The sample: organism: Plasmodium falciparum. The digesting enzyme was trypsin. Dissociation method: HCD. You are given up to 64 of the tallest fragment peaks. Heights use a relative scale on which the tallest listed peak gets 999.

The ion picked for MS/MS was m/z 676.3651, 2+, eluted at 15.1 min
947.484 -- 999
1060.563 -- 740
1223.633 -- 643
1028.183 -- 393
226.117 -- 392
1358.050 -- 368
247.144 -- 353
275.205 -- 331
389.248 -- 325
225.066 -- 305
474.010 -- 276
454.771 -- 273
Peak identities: y(2)+ 275.21, y(3)+ 389.25, y(8)+ 947.48, y(9)+ 1060.56, y(10)+ 1223.63
First choice: KYIDTQDVNKK, confident
Formula: C59H98N16O20; Share of listed intensity explained: 56%; Cleavages seen: 5 of 10; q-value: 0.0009; Observed mass: 1350.716 Da